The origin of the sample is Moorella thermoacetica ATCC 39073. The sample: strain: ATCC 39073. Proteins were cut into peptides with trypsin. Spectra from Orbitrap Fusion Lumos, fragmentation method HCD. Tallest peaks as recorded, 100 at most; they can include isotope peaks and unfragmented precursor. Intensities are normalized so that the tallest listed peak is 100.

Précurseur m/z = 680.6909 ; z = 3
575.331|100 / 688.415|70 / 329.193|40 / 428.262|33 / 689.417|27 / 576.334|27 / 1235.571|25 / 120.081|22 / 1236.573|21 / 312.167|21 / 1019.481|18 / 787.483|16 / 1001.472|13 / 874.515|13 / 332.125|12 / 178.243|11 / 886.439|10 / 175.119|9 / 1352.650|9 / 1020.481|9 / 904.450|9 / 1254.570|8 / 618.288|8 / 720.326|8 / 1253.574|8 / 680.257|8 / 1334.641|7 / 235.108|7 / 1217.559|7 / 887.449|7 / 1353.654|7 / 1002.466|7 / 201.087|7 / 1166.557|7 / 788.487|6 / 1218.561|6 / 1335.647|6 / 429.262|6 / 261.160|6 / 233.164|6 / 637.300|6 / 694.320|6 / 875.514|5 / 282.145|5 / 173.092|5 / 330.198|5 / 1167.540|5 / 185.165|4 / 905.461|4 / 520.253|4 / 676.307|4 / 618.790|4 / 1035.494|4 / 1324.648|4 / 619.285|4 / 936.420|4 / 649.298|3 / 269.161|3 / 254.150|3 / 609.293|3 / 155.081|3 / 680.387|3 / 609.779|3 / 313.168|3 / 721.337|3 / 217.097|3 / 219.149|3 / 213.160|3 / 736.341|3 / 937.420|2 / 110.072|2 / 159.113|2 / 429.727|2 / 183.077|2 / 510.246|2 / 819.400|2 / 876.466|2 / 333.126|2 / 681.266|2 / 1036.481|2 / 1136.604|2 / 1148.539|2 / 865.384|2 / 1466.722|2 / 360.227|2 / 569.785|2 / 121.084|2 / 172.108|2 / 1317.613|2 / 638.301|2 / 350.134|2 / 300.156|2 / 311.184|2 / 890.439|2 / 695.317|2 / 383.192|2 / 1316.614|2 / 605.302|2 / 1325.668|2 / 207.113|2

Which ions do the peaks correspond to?
m/z 175.119: y1
m/z 329.193: y3
m/z 428.262: y4
m/z 575.331: y5
m/z 688.415: y6
m/z 787.483: y7
m/z 874.515: y8
m/z 1136.604: y10
m/z 201.087: b2
m/z 300.156: b3
m/z 637.300: b6
m/z 694.320: b7
m/z 904.450: b9
m/z 1019.481: b10
m/z 510.246: b10++
m/z 1166.557: b11
m/z 1253.574: b12
m/z 1352.650: b13
m/z 311.184: y3-H2O
m/z 312.167: y3-NH3
m/z 183.077: b2-H2O
m/z 282.145: b3-H2O
m/z 676.307: b7-H2O
m/z 886.439: b9-H2O
m/z 1001.472: b10-H2O
m/z 1148.539: b11-H2O
m/z 1235.571: b12-H2O
m/z 618.288: b12-H2O++
m/z 1334.641: b13-H2O
m/z 173.092: a2
m/z 1324.648: a13
m/z 155.081: GP internal
m/z 185.165: VI-CO internal
m/z 207.113: FS-CO internal
m/z 213.160: VI internal
m/z 217.097: FS-H2O internal
m/z 233.164: IF-CO internal
m/z 235.108: FS internal
m/z 254.150: VPG internal
m/z 261.160: IF internal
m/z 332.125: DFS-H2O internal
m/z 350.134: DFS internal
m/z 360.227: VIF internal
m/z 383.192: GPID internal
m/z 110.072: H immonium
m/z 120.081: F immonium
m/z 121.084: F immonium 13C
m/z 313.168: y3-NH3 13C
m/z 330.198: y3 13C
m/z 333.126: DFS-H2O internal 13C
m/z 429.262: y4 13C
m/z 576.334: y5 13C
m/z 618.790: b12-H2O++ 13C
m/z 638.301: b6 13C
m/z 689.417: y6 13C
m/z 695.317: b7 13C
m/z 788.487: y7 13C
m/z 875.514: y8 13C
m/z 887.449: b9-H2O 13C
m/z 905.461: b9 13C
m/z 1020.481: b10 13C
m/z 1236.573: b12-H2O 13C
m/z 1254.570: b12 13C
m/z 1335.647: b13-H2O 13C
m/z 1353.654: b13 13C

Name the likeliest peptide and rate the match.
EAVAEHGPIDFSVIFVPGR
Reliability: secure

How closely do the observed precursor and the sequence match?
theoretical_mz=680.6898; error=+1.6 ppm.

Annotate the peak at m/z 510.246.
The m/z 510.246 peak is b10++, meaning the first 10 residues (EAVAEHGPID), charge 2+.

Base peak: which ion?
m/z 575.331 is y5: the last 5 residues (FVPGR), charge 1+.